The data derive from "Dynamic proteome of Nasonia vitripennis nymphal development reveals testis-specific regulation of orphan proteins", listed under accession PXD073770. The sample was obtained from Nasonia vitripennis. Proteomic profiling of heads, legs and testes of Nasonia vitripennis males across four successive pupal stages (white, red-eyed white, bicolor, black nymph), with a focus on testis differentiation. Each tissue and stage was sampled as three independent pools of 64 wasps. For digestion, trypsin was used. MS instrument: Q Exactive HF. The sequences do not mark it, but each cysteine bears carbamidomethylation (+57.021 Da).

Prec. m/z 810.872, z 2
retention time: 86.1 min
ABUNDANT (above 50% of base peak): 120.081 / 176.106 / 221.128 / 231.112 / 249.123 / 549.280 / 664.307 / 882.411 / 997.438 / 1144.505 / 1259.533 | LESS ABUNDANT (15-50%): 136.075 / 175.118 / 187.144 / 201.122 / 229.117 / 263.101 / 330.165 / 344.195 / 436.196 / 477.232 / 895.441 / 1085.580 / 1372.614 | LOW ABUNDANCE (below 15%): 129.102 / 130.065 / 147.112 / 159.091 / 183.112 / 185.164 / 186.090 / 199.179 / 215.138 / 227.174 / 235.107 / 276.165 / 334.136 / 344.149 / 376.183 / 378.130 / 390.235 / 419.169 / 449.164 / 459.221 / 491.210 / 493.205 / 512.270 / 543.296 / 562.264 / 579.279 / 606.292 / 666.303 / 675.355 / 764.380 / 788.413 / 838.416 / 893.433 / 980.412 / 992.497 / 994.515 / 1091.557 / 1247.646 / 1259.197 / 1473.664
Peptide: FTLDFDAFDLCTR (prob. 99%)
Mods: only the fixed ones | Backbone bonds with an ion: 11 of 12 | Residues whose order the peaks leave open: A7-F8
Fragment annotation: 120.08 -> immonium F | 175.12 -> y1 | 187.14 -> TL-CO internal | 201.12 -> LD-CO internal | 215.14 -> TL internal | 221.13 -> a2 | 229.12 -> LD internal | 231.11 -> b2-H2O | 235.11 -> DF-CO internal | 249.12 -> b2 | 263.10 -> DF internal | 276.17 -> y2 | 330.17 -> TLD internal | 334.14 -> FDA internal | 344.20 -> b3-H2O | 376.18 -> LDF internal | 378.13 -> DFD internal | 419.17 -> y3-NH3 | 436.20 -> y3 | 449.16 -> DFDA internal | 459.22 -> b4-H2O | 477.23 -> b4 | 491.21 -> LDFD internal | 549.28 -> y4 | 606.29 -> b5-H2O | 664.31 -> y5 | 882.41 -> y7 | 980.41 -> y8-NH3 | 997.44 -> y8 | 1144.51 -> y9 | 1259.53 -> y10 | 1372.61 -> y11 | 1473.66 -> y12
Probably mixed in: AGPLDPNVEVVVGVPSIYLTYTK (3+), giving 147.11 -> y1 | 512.27 -> y4 | 788.41 -> y6 | 893.43 -> b9 | 992.50 -> b10 | 1085.58 -> y9